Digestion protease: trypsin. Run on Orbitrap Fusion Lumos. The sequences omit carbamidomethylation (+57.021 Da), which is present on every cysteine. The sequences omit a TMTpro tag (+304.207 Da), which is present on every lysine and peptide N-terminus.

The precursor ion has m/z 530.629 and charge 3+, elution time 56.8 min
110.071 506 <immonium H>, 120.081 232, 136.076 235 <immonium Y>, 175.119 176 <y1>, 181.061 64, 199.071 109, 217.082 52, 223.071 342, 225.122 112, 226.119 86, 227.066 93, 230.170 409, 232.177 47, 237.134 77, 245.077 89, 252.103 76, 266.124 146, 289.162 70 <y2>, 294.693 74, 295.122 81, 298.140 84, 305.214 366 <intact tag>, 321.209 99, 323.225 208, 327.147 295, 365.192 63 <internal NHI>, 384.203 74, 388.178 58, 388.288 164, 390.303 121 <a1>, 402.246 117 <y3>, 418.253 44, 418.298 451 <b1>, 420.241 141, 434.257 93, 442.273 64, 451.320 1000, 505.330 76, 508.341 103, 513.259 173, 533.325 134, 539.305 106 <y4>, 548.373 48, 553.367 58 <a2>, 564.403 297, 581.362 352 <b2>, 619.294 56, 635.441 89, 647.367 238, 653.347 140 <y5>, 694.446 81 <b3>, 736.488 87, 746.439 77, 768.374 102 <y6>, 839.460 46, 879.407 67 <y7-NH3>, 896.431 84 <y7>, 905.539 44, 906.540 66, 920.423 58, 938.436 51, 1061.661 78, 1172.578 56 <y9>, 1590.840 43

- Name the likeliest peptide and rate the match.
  {"LYLQDNHINR": 0.99}

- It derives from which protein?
  Leucine-rich repeat transmembrane protein FLRT3 (Flrt3, Q8BGT1), residues 252 to 261.